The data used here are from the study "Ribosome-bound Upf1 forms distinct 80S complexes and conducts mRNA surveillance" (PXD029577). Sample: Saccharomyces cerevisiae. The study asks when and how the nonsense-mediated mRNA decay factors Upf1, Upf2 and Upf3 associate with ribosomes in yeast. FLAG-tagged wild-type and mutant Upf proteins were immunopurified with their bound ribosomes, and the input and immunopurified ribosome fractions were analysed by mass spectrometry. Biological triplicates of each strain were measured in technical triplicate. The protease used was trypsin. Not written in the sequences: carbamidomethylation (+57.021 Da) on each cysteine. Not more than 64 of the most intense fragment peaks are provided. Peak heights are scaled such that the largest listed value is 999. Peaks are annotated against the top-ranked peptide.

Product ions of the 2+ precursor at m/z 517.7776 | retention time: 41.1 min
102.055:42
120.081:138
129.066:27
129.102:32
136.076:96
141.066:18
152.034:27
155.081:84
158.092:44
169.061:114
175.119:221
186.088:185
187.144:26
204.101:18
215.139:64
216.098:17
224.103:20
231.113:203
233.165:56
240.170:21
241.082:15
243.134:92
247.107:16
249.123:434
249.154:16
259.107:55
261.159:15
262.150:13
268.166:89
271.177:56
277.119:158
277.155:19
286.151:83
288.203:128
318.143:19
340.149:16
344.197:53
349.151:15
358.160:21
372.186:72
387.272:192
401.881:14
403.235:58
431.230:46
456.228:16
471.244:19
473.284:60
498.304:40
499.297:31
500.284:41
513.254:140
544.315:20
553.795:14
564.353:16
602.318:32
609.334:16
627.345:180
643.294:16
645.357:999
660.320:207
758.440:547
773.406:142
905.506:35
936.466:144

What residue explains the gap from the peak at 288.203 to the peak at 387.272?
The residue mass of valine (V) is 99.068, which matches the gap of 99.069.

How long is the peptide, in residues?
Number of residues: 8.

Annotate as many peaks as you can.
  175.119 y_1
  288.203 y_2
  387.272 y_3
  645.357 y_5
  758.440 y_6
  905.506 y_7
  277.119 b_2
  158.092 y_1-NH3
  271.177 y_2-NH3
  498.304 y_4-H2O
  627.345 y_5-H2O
  259.107 b_2-H2O
  102.055 a_1
  249.123 a_2
  215.139 internal IE-CO
  233.165 internal FI-CO
  243.134 internal IE
  261.159 internal FI
  340.149 internal EEV-H2O
  358.160 internal EEV
  471.244 internal IEEV
  120.081 imm(F)

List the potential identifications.
- EFIEEVLR 0.99

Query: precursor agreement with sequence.
Against the calculated m/z of 517.7795, the error is -3.6 ppm.

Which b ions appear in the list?
b2.